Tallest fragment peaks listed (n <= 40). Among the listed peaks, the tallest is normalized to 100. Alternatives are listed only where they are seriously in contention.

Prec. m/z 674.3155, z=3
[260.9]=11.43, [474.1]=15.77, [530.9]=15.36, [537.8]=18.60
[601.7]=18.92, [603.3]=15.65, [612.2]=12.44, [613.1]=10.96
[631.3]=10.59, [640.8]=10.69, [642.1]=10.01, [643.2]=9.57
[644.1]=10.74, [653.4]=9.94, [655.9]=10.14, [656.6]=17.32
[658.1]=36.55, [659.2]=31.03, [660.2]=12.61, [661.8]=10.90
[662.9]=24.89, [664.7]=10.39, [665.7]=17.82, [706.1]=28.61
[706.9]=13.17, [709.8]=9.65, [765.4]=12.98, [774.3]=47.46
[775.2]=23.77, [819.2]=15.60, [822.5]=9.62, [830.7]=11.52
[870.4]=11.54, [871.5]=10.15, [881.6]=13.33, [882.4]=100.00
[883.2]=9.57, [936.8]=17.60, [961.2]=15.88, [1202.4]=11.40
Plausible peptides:
1. IGGSEEMAWLQICEPTEK (90%)
Molecular formula: C87H137N21O30S2; Calculated monoisotopic mass: 2019.9282 Da; Precursor mass error: -1.7 ppm; Explained intensity: 36%; Backbone bonds with an ion: 6 of 17; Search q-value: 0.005; Measured neutral mass: 2019.925 Da; Residues the ladder does not order: I1-W9, P15-K18
Explained peaks: 474.1 is y4+, 706.1 is y6+, 819.2 is y7+, 530.9 is y9++, 961.2 is b9+, 537.8 is b10++, 1202.4 is b11+, 601.7 is b11++, 658.1 is b12++, 709.8 is b13++, 774.3 is b14++, 765.4 is b14-H2O++, 706.9 is y6+ iso1

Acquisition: Protease: trypsin. The peptide ions were fragmented by CID. Fragment tolerance: 0.5 m/z.